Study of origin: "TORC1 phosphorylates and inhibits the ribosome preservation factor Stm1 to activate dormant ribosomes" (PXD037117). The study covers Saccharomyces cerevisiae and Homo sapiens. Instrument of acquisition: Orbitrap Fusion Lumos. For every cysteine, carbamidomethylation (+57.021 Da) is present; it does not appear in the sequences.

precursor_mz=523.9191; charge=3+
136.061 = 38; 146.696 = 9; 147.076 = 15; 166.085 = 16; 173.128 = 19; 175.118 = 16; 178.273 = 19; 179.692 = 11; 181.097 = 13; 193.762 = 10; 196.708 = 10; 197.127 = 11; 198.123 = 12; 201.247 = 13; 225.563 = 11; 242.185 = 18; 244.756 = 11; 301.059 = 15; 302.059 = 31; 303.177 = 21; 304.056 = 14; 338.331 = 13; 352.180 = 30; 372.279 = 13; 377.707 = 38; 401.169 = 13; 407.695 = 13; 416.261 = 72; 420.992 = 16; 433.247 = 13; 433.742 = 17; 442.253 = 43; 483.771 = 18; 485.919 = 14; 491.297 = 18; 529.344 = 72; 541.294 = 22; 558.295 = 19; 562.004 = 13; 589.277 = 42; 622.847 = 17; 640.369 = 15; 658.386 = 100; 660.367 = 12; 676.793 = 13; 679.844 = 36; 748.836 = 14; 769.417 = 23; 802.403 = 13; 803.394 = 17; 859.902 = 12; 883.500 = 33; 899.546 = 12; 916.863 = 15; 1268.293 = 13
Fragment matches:
mz,ion
175.12,y1 +R
303.18,y2 +Q
416.26,y3 +L
529.34,y4 +I
658.39,y5 +E
883.50,y7 +PQ
442.25,y7++
242.19,b2 +IK
769.42,y6-NH3
433.25,y7-H2O++
433.74,y7-NH3++
483.77,y8-H3PO4++
679.84,y11-H3PO4++
589.28,b5-H3PO4
407.70,b7-H3PO4++
Proposed peptide: IKS[+79.9663]PT[+79.9663]PQEILQR
Match confidence: 0.99
Close rivals: nothing close
PTMs: phosphorylation on S3 and phosphorylation on T5; Elemental formula: C62H110N18O25P2; Monoisotopic mass: 1568.7365 Da; Precursor error: -0.6 ppm; Intensity explained: 46%; Bonds covered: 7 of 11; Neutral mass: 1568.735 Da; Residues the ladder does not order: I1-K2, S3-T5, P6-Q7